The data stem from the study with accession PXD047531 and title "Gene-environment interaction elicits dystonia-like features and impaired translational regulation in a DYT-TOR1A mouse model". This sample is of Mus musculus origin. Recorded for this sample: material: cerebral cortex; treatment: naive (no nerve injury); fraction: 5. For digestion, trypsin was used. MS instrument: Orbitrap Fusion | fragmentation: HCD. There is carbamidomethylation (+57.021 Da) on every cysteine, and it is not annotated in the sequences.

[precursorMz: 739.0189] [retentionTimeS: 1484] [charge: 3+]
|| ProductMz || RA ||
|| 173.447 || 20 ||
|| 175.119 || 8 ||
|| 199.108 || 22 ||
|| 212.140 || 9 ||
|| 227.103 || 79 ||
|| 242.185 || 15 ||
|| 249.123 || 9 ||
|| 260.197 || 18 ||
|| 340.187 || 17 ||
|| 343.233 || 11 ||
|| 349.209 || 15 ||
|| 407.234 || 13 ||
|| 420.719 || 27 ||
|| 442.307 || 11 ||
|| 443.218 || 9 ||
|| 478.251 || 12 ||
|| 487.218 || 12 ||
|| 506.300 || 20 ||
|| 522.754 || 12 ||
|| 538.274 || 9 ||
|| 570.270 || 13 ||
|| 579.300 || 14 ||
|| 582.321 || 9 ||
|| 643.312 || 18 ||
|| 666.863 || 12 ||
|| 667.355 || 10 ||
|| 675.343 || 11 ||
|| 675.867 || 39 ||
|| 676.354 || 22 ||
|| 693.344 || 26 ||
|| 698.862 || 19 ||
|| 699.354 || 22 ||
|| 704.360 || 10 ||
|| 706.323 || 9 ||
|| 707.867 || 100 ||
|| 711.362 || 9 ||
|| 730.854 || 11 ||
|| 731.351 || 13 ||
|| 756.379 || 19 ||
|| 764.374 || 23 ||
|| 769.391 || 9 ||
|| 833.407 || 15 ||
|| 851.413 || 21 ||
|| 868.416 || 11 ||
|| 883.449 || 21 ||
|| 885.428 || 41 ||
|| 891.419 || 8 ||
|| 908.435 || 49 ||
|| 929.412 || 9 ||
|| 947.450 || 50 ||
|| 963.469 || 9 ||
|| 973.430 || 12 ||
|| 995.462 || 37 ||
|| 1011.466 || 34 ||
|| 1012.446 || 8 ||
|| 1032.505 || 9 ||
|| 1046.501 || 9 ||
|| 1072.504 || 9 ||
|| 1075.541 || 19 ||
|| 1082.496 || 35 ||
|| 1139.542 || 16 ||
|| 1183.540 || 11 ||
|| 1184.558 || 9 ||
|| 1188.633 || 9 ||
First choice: [Delta:H(2)C(2)]-TKSENGLEFTSSGSANTETTK [60%]
Neutral mass: 2214.035 Da
Fragment annotation:
y3	349.209
y4	478.251
y5	579.300
y6	693.344
y7	764.374
y8	851.413
y9	908.435
y10	995.462
y11	1082.496
y12	1183.540
b6	643.312
b7	756.379
b8	885.428
b8++	443.218
b9	1032.505
y6-H2O	675.343
y8-H2O	833.407
y9-NH3	891.419
b8-NH3	868.416